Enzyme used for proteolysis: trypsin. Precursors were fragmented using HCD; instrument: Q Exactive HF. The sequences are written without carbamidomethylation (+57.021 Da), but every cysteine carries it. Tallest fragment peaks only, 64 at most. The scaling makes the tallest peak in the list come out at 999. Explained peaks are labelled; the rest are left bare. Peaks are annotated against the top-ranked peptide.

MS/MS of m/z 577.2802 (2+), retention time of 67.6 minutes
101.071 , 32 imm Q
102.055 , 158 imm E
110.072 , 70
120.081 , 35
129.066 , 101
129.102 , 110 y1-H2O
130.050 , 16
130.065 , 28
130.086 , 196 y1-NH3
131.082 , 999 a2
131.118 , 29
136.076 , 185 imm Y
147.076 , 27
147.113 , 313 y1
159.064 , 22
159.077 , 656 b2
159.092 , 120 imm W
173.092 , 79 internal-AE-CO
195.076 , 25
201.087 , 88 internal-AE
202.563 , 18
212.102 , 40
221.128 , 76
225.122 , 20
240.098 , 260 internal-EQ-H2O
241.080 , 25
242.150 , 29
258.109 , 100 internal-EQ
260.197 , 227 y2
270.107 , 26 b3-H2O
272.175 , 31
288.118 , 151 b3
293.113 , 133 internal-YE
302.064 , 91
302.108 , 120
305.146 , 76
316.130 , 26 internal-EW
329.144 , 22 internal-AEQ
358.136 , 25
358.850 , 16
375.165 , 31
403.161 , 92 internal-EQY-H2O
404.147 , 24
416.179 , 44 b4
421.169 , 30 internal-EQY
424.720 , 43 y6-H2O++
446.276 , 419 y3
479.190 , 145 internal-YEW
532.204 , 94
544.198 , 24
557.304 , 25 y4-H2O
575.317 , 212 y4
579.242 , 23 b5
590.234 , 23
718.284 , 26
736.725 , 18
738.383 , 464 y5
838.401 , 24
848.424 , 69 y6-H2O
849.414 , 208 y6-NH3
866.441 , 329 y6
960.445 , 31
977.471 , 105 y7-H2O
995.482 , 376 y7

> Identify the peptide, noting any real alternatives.
SAEQYEWLK - 99%